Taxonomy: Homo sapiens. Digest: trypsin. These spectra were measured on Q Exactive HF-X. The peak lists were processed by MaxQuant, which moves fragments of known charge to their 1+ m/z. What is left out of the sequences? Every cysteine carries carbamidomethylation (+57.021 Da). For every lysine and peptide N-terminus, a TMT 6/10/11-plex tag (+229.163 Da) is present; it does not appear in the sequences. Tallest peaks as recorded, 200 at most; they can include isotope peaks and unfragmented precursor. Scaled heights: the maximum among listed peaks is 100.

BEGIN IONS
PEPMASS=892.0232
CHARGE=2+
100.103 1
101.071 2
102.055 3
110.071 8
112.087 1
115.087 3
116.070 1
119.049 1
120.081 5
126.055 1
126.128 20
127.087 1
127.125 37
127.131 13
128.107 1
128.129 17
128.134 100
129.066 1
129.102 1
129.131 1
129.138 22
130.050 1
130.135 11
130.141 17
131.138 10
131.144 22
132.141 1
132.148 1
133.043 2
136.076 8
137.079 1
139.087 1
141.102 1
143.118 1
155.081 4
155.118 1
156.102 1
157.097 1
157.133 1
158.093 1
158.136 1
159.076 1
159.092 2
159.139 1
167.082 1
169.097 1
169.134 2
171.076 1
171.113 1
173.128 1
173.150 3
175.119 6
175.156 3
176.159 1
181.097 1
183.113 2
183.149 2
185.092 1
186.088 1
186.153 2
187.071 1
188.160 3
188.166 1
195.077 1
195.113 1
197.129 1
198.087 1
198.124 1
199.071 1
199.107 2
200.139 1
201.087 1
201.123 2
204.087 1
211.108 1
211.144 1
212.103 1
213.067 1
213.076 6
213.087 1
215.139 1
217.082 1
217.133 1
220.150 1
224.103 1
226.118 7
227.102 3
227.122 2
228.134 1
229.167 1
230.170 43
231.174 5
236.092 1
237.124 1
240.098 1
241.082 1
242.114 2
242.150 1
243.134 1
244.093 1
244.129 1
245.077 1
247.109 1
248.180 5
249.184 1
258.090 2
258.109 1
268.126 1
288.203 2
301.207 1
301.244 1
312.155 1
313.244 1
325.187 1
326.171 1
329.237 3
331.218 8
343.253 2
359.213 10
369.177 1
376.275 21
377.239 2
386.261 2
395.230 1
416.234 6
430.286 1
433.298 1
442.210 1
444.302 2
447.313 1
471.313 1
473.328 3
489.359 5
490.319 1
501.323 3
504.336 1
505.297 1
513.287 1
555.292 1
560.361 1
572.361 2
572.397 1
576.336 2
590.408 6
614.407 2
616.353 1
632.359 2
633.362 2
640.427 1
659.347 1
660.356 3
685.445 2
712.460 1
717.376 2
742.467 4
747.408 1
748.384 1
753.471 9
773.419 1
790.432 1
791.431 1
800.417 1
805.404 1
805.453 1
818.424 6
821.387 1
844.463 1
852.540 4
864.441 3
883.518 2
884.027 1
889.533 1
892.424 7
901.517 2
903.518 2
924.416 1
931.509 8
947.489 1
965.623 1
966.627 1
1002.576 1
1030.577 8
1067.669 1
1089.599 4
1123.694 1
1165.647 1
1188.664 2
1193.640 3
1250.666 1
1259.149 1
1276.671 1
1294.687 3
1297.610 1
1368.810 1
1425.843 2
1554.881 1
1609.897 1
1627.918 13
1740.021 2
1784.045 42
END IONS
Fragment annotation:
128.134: reporter
230.170: intact tag
127.125: reporter
129.138: reporter
131.144: reporter
376.275: y1
126.128: reporter
130.141: reporter
128.129: reporter
127.131: reporter
130.135: reporter
359.213: b1
131.138: reporter
753.471: y4
331.218: a1
1030.577: b8
136.076: imm(Y)
931.509: b7
416.234: b2
818.424: b6
590.408: y3
489.359: y2
120.081: imm(F)
231.174: intact tag isotope
852.540: y5
1193.640: b9
1294.687: b10
102.055: imm(E)
660.356: b4
717.376: b5
883.518: parent-17^2
632.359: a4
903.518: a7
129.131: reporter
1123.694: y8
1002.576: a8
1276.671: b10-18
790.432: a6
800.417: b6-18
1165.647: a9
965.623: y6
137.079: imm(Y) isotope
132.148: reporter isotope
572.397: y3-18
132.141: reporter isotope
513.287: b3
884.027: parent-17^2 isotope
First choice: EGPFGTLVYTIK
Assignment confidence: confident
Molecular formula: C79[13C]8H137N15[15N]2O22
Calculated mass: 1782.0333 Da
Precursor error: -0.8 ppm
Explained intensity: 63%
Bond coverage: 11 of 11
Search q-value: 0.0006
Source protein: Metalloproteinase inhibitor 3 (TIMP3, P35625)
Organism: Homo sapiens
Neutral mass: 1782.032 Da